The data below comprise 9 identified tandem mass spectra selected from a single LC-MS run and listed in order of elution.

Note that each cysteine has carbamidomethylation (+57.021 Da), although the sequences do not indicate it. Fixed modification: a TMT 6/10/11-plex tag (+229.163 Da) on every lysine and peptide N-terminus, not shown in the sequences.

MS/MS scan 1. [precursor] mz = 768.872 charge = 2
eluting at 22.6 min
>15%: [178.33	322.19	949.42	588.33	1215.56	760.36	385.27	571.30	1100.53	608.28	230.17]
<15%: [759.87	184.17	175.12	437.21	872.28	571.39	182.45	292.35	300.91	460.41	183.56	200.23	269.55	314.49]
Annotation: y1 175.12, tag ion 230.17, y2 322.19, y3 437.21, b3-17 571.30, b3 588.33, b8(2+) 608.28, parent-18(2+) 759.87, parent-17(2+) 760.36, y7 949.42, b7 1100.53, b8 1215.56
Top hit: SRDPHYDDFR (prob. 90%)
From protein: Lipolysis-stimulated lipoprotein receptor (LSR, Q86X29) | Observed mass: 1535.729 Da

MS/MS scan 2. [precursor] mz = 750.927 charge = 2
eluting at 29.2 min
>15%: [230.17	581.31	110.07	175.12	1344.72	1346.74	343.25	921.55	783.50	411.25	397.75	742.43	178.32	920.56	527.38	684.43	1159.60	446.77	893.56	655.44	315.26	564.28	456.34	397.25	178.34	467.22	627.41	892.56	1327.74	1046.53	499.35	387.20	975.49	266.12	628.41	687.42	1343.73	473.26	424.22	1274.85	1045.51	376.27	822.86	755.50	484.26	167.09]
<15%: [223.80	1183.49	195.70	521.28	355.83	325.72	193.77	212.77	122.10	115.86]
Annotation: immonium H 110.07, y1 175.12, tag ion 230.17, int(QH) 266.12, a1 315.26, b1 343.25, y3 387.20, b2 456.34, y4-17 467.22, y4 484.26, b3 527.38, y5-17 564.28, y5 581.31, b4 655.44, a5 755.50, b5 783.50, a6 892.56, b6 920.56, y9 1045.51
Top hit: LLAQQHPPPDR (prob. 99%)
From protein: Protein PRRC2C (PRRC2C, Q9Y520) | Observed mass: 1499.839 Da

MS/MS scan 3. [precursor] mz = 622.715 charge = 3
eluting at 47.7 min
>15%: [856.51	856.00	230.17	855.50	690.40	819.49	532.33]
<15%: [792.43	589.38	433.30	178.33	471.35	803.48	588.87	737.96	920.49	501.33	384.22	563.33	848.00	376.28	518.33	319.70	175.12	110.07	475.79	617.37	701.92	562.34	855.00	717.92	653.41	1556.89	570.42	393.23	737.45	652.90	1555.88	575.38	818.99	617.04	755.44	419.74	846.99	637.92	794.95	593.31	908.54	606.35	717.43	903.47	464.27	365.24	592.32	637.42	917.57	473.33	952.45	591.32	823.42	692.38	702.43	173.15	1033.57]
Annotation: tag ion 230.17, a1 365.24, y1 376.28, b1 393.23, y2 433.30, b2 464.27, b4(2+) 475.79, b5(2+) 532.33, y3 562.34, b6(2+) 588.87, b6(2+)+i 589.38, b3 593.31, parent-17(3+) 617.04, parent-17(3+)+i 617.37, y7(2+) 637.42, y7(2+)+i 637.92, b7(2+) 652.90, b7(2+)+i 653.41, y4 690.40, b8(2+) 717.43, b8(2+)+i 717.92, y9(2+) 737.45, y9(2+)+i 737.96, y5 803.48
Top hit: YAEKLIQEGK (prob. 99%)
From protein: Bifunctional glutamate/proline--tRNA ligase (EPRS1, P07814) | Observed mass: 1865.123 Da

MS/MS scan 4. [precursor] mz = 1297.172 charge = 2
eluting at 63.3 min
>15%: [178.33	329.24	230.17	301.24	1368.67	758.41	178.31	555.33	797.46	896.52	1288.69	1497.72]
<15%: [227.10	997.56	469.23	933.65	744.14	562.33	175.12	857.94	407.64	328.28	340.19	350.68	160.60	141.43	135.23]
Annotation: y1 175.12, int(PE) 227.10, tag ion 230.17, a1 301.24, b1 329.24, int(PEIE) 469.23, b3 555.33, y7 758.41, b5 797.46, b6 896.52, b7 997.56, y13 1368.67, y14 1497.72
Top hit: VPEIEVTVEGPNNNNPQTSAVR (prob. 90%)
From protein: General transcription factor II-I (GTF2I, P78347) | Observed mass: 2592.329 Da

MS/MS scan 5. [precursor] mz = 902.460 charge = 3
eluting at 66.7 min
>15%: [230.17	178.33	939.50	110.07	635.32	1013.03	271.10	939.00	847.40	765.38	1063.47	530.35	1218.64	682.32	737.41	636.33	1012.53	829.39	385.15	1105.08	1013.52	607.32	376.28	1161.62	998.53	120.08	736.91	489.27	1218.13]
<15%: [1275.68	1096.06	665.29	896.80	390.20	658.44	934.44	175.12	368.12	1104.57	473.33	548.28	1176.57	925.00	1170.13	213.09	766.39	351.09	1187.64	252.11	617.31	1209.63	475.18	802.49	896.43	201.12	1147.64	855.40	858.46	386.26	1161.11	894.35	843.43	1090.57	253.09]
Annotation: immonium H 110.07, immonium F 120.08, int(SI) 201.12, int(PD) 213.09, tag ion 230.17, int(NH) 252.11, y2-18 253.09, y2 271.10, y3-17 368.12, y3 385.15, b4 548.28, a5 607.32, b5-18 617.31, b5 635.32, y6-17 665.29, y6 682.32, y7 829.39, b7 847.40, parent-17(3+) 896.80, b8 934.44, b14(2+) 939.00, b14(2+)+i 939.50, b15(2+) 1012.53, b15(2+)+i 1013.03, b9 1063.47, b17-17(2+) 1096.06, b17(2+) 1104.57, b17(2+)+i 1105.08, b18(2+) 1161.11, b18(2+)+i 1161.62, b10 1176.57, b19-17(2+) 1209.63, b19(2+) 1218.13, b19(2+)+i 1218.64
Top hit: SGSSSPDSEITELKFPSINHD (prob. 99%)
From protein: CTP synthase 1 (CTPS1, P17812) | Observed mass: 2704.358 Da

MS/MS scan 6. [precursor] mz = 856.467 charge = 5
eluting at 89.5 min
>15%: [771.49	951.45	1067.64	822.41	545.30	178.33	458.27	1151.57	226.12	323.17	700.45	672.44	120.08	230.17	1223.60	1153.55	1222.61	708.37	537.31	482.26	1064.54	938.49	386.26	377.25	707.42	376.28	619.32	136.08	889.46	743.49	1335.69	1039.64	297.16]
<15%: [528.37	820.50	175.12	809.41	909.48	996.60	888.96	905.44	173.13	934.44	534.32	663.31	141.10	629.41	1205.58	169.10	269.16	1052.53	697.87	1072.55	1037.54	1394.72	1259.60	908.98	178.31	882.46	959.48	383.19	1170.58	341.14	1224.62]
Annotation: immonium F 120.08, immonium Y 136.08, y1 175.12, int(PAG) 226.12, tag ion 230.17, int(APAG) 297.16, int(PPQ) 323.17, int(PQD) 341.14, y4 458.27, y5 545.30, int(PPQPQD) 663.31, y6 708.37, y7 822.41, y8 951.45, y9 1064.54, y10 1151.57, y11-17 1205.58, y11 1222.61, y11+i 1223.60, y12 1335.69
Top hit: ATAAPAGAPPQPQDLEFTKLPNGLVIASLENYSPVSR (prob. 90%)
From protein: Cytochrome b-c1 complex subunit 2, mitochondrial (UQCRC2, P22695) | Observed mass: 4277.299 Da

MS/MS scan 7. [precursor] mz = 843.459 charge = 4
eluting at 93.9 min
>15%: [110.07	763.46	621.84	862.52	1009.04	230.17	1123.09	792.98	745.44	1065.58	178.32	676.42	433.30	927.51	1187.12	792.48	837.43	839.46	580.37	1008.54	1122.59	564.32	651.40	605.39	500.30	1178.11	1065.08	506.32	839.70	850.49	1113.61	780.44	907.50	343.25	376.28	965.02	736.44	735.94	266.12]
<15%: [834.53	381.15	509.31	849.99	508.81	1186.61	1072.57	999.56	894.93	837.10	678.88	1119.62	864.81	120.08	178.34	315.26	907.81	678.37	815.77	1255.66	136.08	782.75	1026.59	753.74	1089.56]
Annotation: immonium H 110.07, immonium F 120.08, immonium Y 136.08, tag ion 230.17, int(HQ) 266.12, a1 315.26, b1 343.25, y1 376.28, int(HQD) 381.15, y2 433.30, b7(2+) 500.30, b2 506.32, b8(2+) 564.32, y3 580.37, b3 605.39, b9(2+) 621.84, y4 651.40, b4 676.42, b10(2+) 678.37, y9(2+) 735.94, y9(2+)+i 736.44, b5-18 745.44, b5 763.46, y5 780.44, y10(2+) 792.48, y10(2+)+i 792.98, a6 834.53, y18(3+) 837.10, y18(3+)+i 837.43, y11(2+) 849.99, y11(2+)+i 850.49, b6 862.52, y12(2+) 907.50, y6 927.51, y13(2+) 965.02, y14(2+) 1008.54, y14(2+)+i 1009.04, y7 1026.59, y15(2+) 1065.08, y15(2+)+i 1065.58, y8 1113.61, y16(2+) 1122.59, y16(2+)+i 1123.09, y17-17(2+) 1178.11, y17(2+) 1186.61, y17(2+)+i 1187.12
Top hit: IYVASVHQDLSDDDIKSVFEAFGK (prob. 99%)
From protein: Poly(U)-binding-splicing factor PUF60 (PUF60, Q9UHX1) | Observed mass: 3369.807 Da

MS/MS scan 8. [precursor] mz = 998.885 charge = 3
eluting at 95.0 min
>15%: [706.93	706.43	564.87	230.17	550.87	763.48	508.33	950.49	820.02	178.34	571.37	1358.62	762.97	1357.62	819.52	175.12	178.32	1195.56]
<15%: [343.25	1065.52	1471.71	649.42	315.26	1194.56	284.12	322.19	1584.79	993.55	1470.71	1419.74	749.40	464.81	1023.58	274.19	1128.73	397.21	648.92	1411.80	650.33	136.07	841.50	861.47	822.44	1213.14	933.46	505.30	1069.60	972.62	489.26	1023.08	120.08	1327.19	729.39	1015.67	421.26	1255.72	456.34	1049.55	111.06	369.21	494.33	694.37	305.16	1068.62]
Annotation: immonium F 120.08, immonium Y 136.07, y1 175.12, tag ion 230.17, int(PAD) 284.12, y2-17 305.16, a1 315.26, y2 322.19, b1 343.25, int(SLPA) 369.21, int(LPAD) 397.21, y3 421.26, b2 456.34, b4(2+) 464.81, b5(2+) 508.33, b6(2+) 564.87, b3 571.37, b8(2+) 648.92, b8(2+)+i 649.42, y5 694.37, b9(2+) 706.43, b9(2+)+i 706.93, b10(2+) 762.97, b10(2+)+i 763.48, b11(2+) 819.52, b11(2+)+i 820.02, y6 822.44, y7-17 933.46, y7 950.49, b14(2+) 1023.08, b14(2+)+i 1023.58, y8 1065.52, b6 1128.73, y9 1194.56, y9+i 1195.56, y10 1357.62, y10+i 1358.62, y11 1470.71, y11+i 1471.71
Top hit: ILDKSLPADILYEDQQCLVFR (prob. 99%)
From protein: Adenosine 5'-monophosphoramidase HINT2 (HINT2, Q9BX68) | Observed mass: 2993.633 Da

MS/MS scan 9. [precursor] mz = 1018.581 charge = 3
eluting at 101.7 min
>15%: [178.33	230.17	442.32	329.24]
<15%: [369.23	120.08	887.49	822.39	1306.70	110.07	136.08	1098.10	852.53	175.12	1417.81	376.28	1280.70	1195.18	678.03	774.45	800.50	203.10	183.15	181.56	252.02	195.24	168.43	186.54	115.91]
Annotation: immonium Y 136.08, y1 175.12, tag ion 230.17, b1 329.24, y3 369.23, b2 442.32, b6 852.53, y15(2+) 887.49, y23(2+) 1306.70, y11 1417.81
Top hit: VLPLEALVTDAGEVTEAGKAYVPPR (prob. 90%)
From protein: Stalled ribosome sensor GCN1 (GCN1, Q92616) | Observed mass: 3052.721 Da

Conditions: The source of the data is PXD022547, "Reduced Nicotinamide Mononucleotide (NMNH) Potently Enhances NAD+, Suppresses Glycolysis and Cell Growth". Organism: Homo sapiens. Conditions of this sample: material: cultured cells. The digest was prepared with trypsin. MS/MS on Orbitrap Fusion Lumos, fragmentation by HCD.